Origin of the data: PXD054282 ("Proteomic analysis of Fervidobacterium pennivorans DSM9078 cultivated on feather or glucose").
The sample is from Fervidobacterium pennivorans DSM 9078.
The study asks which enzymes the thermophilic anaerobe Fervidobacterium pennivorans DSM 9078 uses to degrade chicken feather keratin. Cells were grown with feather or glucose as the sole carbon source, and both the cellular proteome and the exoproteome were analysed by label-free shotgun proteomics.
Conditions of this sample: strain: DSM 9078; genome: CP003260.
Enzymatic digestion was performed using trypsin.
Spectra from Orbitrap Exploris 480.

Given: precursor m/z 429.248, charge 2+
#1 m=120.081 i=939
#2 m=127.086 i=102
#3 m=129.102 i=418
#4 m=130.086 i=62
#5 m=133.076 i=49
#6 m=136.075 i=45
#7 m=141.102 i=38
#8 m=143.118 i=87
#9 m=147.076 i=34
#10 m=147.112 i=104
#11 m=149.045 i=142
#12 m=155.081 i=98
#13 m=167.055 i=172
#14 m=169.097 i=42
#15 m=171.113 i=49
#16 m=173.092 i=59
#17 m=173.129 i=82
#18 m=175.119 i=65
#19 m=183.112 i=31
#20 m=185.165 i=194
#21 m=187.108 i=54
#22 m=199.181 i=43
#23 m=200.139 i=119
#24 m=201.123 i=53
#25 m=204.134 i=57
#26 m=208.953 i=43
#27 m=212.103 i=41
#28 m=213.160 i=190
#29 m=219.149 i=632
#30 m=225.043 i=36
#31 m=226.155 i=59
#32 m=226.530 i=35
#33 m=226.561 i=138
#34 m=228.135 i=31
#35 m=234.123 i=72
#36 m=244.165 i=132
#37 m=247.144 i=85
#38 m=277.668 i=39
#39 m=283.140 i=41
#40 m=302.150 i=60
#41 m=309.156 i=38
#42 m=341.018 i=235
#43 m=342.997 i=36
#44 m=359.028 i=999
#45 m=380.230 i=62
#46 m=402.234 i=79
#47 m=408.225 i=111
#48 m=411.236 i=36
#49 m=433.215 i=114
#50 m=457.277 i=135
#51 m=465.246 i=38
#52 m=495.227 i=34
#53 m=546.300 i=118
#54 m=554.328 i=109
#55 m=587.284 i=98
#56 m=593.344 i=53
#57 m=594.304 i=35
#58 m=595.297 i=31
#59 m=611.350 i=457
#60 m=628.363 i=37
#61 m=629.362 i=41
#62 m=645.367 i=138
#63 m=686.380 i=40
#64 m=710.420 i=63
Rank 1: FVGPPGVGK
P(correct): 99%
PTMs: none; Formula: C41H64N10O10; Calculated monoisotopic mass: 856.4807 Da; Share of listed intensity explained: 42%; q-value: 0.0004; Source protein: Lon protease (lon, H9UA14); Location: 379-387; Measured neutral mass: 856.481 Da; Stretches of unproven order: P5-V7
Explained peaks: 147.11: y1; 204.13: y2; 457.28: y5; 554.33: y6; 277.67: y6++; 611.35: y7; 710.42: y8; 247.14: b2; 129.10: y1-H2O; 130.09: y1-NH3; 187.11: y2-NH3; 219.15: a2; 309.16: int GPPG; 408.23: int PPGVG; 120.08: imm F